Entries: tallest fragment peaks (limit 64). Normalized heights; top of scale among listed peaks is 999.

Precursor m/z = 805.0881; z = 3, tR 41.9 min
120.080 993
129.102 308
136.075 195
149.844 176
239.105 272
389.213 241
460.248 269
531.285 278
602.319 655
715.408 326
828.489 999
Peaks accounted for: 120.080 = Imm-F, 129.102 = y1-H2O, 389.213 = y4, 460.248 = y5, 531.285 = y6, 602.319 = y7, 715.408 = y8, 828.489 = y9
Leading candidate: GPAAAAAVEEQTEFNVILAAAGANK (90%)
Modified residues: none
Mass error: +5.8 ppm
Backbone bonds with an ion: 6 of 24
Protein match: Large ribosomal subunit protein bL12 (rplL, Q9KV31)
Organism: Vibrio cholerae
Observed mass: 2412.242 Da
Peptide ends: one end was not made by the enzyme
Residues whose order the peaks leave open: G1-V16, G22-K25

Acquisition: The sample under study is from Vibrio cholerae O1 biovar El Tor str. N16961. Experimental condition: material: cell lysate immunoprecipitate; genotype: wild type with SPA-tagged vcdP over-expression plasmid; treatment: anti-FLAG pull-down; medium: LB; time: mid-log phase. The protease used was trypsin. Instrument used: Q Exactive Plus. Fragmentation used: HCD.